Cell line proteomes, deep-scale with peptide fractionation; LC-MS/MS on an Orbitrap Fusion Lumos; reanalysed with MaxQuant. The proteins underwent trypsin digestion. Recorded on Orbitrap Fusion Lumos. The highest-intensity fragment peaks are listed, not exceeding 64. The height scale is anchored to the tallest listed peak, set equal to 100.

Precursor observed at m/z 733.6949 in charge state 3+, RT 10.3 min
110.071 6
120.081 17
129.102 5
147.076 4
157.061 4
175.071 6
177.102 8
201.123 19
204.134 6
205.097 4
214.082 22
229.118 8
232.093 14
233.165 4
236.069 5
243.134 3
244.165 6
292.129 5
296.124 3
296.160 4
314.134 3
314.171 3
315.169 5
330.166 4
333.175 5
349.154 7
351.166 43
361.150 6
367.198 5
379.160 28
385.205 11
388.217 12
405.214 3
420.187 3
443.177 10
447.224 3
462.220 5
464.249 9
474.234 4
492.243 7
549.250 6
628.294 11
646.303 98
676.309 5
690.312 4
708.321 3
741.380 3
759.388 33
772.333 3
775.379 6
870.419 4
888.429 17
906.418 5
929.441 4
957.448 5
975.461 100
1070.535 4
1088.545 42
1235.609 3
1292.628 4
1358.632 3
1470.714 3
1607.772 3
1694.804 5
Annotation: 388.217 = y4, 676.309 = y6, 775.379 = y7, 906.418 = y8, 1470.714 = y13, 1607.772 = y14, 1694.804 = y15, 929.441 = y16(2+), 229.118 = b2, 129.102 = y1-H2O, 201.123 = a2, 110.071 = imm. H
Best candidate: DILYSHLVTNHMVC(cam)QPGSK, 90%
PTMs: carbamidomethylation on C14
Molecular formula: C95H151N27O29S2
Calculated monoisotopic mass: 2198.0612 Da
Precursor error: +0.7 ppm
Backbone bonds with an ion: 9 of 18
Observed mass: 2198.063 Da
Order taken from the database: D1-I2, L7-H11, C14-Q15, P16-K19
Probably co-isolated: SSGFISELPSEEGK (2+), giving 175.071 = b2, 204.134 = y2, 232.093 = b3, 333.175 = y3, 379.160 = b4, 462.220 = y4, 492.243 = b5, 549.250 = y5, 646.303 = y6, 708.321 = b7, 759.388 = y7, 888.429 = y8, 975.461 = y9, 1088.545 = y10, 1235.609 = y11, 1292.628 = y12